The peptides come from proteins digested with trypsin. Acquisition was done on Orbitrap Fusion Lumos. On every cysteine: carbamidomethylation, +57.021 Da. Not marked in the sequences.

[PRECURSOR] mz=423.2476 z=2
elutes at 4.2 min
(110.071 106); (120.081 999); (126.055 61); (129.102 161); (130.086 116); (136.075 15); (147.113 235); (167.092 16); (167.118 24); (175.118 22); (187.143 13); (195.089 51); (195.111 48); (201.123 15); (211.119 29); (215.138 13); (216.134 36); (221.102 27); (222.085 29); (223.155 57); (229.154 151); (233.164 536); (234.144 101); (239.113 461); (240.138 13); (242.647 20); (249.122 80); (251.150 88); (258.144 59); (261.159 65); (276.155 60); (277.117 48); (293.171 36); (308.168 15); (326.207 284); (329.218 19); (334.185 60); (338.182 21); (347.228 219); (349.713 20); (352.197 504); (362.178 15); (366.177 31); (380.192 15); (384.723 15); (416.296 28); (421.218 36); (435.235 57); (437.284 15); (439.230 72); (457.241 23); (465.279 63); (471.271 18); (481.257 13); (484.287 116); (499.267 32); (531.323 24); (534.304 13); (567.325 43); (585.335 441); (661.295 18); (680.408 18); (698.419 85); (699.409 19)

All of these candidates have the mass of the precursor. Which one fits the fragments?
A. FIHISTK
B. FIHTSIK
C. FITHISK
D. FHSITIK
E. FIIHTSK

Best fit: C
The counts of b and y ions that match are 6 for A, 8 for B, 11 for C, 3 for D and 7 for E.

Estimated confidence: 0.99
Peak annotations: 147.113 y1+, 234.144 y2+, 347.228 y3+, 484.287 y4+, 242.647 y4++, 585.335 y5+, 293.171 y5++, 698.419 y6+, 349.713 y6++, 261.159 b2+, 499.267 b4+, 129.102 y1-H2O+, 130.086 y1-NH3+, 216.134 y2-H2O+, 329.218 y3-H2O+, 567.325 y5-H2O+, 680.408 y6-H2O+, 481.257 b4-H2O+, 233.164 a2+, 471.271 a4+, 187.143 int. IT-CO, 201.123 int. IS, 211.119 int. TH-CO, 215.138 int. IT, 221.102 int. TH-H2O, 223.155 int. HI-CO, 239.113 int. TH, 251.150 int. HI, 334.185 int. ITH-H2O, 338.182 int. HIS, 352.197 int. ITH, 439.230 int. THIS, 465.279 int. ITHI, 110.071 imm H, 120.081 imm F